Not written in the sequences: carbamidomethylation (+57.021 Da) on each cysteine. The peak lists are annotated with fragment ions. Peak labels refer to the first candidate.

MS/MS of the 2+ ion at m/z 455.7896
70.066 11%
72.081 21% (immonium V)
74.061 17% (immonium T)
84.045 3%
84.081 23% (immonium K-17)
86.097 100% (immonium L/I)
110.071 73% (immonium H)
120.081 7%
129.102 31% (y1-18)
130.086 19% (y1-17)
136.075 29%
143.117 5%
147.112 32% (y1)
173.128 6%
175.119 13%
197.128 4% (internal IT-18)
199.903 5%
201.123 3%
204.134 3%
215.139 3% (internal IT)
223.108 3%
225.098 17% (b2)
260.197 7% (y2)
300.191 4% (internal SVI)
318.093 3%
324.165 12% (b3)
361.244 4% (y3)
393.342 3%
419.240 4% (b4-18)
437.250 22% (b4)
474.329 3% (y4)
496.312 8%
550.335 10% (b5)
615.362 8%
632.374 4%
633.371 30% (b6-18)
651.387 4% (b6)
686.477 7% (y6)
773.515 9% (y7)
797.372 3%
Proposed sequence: HSVIITIK (firm, 99%)
Elemental formula: C42H75N11O11
Monoisotopic mass: 909.5648 Da
Mass error: -0.1 ppm
Bonds covered: 7 of 7
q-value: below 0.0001
Order not shown by the fragments: none

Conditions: The sample originates from Schistosoma mansoni. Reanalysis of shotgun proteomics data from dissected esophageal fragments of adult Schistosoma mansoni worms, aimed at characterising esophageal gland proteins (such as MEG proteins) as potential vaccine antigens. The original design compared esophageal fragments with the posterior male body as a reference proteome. Sample details: material: esophageal fragment of adult worm; time: adult, 45 days after mouse infection. Peptides were produced with trypsin as the protease. Acquired on Q Exactive HF.